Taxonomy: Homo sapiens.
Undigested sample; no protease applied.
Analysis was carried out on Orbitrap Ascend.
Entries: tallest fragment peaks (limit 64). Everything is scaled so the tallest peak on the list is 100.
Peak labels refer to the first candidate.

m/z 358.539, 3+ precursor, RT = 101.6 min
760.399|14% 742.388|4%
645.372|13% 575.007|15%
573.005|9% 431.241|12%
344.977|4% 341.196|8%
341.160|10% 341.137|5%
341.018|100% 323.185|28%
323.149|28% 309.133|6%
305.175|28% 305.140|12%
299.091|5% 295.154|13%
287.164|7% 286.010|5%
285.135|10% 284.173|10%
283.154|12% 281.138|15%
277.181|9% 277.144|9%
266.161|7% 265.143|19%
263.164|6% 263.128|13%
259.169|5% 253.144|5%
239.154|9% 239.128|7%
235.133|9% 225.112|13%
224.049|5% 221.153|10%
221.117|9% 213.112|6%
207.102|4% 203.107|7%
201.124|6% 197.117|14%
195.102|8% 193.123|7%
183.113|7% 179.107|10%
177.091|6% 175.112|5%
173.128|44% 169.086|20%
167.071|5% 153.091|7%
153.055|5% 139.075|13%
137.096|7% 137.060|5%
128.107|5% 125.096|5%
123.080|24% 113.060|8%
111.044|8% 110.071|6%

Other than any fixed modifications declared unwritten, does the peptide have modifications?
No, none to report.

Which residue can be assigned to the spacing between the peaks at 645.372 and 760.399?
The residue matching the gap of 115.027 is aspartate (D), residue mass 115.027.

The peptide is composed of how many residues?
A total of 9 residues.

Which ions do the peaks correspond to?
284.173 -> y2 +HK, 431.241 -> y3 +F, 645.372 -> y5 +TI, 760.399 -> y6 +D, 201.124 -> b2 +SI, 266.161 -> y2-H2O, 742.388 -> y6-H2O, 183.113 -> b2-H2O, 173.128 -> a2, 110.071 -> H immonium

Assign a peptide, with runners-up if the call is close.
1. SILDTIFHK, almost certain

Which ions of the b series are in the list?
b2.

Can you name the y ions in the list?
y2, y3, y5 and y6.